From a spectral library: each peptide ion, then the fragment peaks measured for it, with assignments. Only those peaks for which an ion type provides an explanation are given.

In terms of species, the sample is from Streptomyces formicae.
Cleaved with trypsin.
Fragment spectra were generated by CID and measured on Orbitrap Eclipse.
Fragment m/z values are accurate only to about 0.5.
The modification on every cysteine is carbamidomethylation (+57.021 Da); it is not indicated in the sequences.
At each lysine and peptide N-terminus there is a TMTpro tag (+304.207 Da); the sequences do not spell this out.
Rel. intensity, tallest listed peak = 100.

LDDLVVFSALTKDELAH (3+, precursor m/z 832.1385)
451.3 ... 16% y4-H2O
480.3 ... 14% b6++
584.2 ... 9% y5
623.9 ... 13% b9-H2O++
648.3 ... 15% b3
761.4 ... 15% b4
860.5 ... 28% b5
947.0 ... 10% b12-H2O++
956.0 ... 10% b12++
959.5 ... 21% b6
1013.5 ... 23% b13++
1016.5 ... 9% y6
1078.1 ... 26% b14++
1117.6 ... 14% y7
1134.6 ... 40% b15++
1170.2 ... 100% b16++
Confidence: 0.99

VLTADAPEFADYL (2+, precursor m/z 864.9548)
295.2 ... 5% y2
404.3 ... 9% b1
481.2 ... 5% y4
517.3 ... 12% b2
618.4 ... 6% b3
628.3 ... 12% y5
689.5 ... 12% b4
804.5 ... 28% b5
836.4 ... 5% y7-H2O
854.4 ... 57% y7
855.5 ... 9% y7 isotope
875.6 ... 100% b6
876.5 ... 7% b6 isotope
925.5 ... 10% y8
1040.4 ... 6% y9
1101.7 ... 32% b8
1111.5 ... 5% y10
1212.6 ... 8% y11
1248.7 ... 24% b9
1319.7 ... 24% b10
1325.7 ... 12% y12
1434.7 ... 39% b11
1435.7 ... 5% b11 isotope
Confidence: 0.99

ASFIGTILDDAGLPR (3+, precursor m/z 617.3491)
272.1 ... 55% y2
385.2 ... 28% y3
442.2 ... 23% y4
488.8 ... 68% b7-H2O++
496.3 ... 15% y5-NH3
497.8 ... 38% b7++
545.4 ... 11% b8-H2O++
554.4 ... 32% b8++
564.4 ... 14% y11++
628.3 ... 8% y6
669.3 ... 9% b10++
704.9 ... 27% b11++
723.4 ... 10% b4
733.4 ... 85% b12++
743.4 ... 35% y7
744.3 ... 9% y7 isotope
789.9 ... 100% b13++
856.4 ... 51% y8
857.4 ... 15% y8 isotope
863.5 ... 10% b6-H2O
881.5 ... 9% b6
Confidence: 0.99

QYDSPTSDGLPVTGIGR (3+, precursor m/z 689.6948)
232.2 ... 5% y2
350.2 ... 16% y7++
402.3 ... 7% y4
433.3 ... 6% b1
503.3 ... 14% y5
590.8 ... 6% b8-H2O++
619.3 ... 7% b9-H2O++
628.3 ... 57% b9++
635.4 ... 7% y13++
675.8 ... 13% b10-H2O++
699.4 ... 100% y7
700.4 ... 55% y7 isotope
711.3 ... 8% b3
798.4 ... 21% b4
799.4 ... 8% b4 isotope
833.9 ... 5% b13++
869.5 ... 6% y9
918.9 ... 15% b15++
1255.5 ... 10% b9
1256.6 ... 10% b9 isotope
1368.6 ... 11% b10
Confidence: 0.99

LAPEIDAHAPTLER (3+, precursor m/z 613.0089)
209.1 ... 9% y3++
412.3 ... 31% y7++
418.3 ... 9% b1
447.8 ... 45% y8++
489.3 ... 31% b2
505.2 ... 8% y9++
561.7 ... 27% y10++
567.2 ... 8% b8-H2O++
576.3 ... 100% b8++
597.3 ... 13% y5-H2O
598.3 ... 21% y5-NH3
607.1 ... 15% parent-H2O+++
615.3 ... 6% y5
686.4 ... 76% y6
687.4 ... 19% y6 isotope
715.4 ... 43% b4
823.5 ... 29% y7
824.5 ... 11% y7 isotope
828.5 ... 9% b5
832.4 ... 17% b13++
894.6 ... 7% y8
943.5 ... 40% b6
944.6 ... 12% b6 isotope
1009.5 ... 9% y9
1014.5 ... 54% b7
1015.6 ... 22% b7 isotope
Confidence: 0.99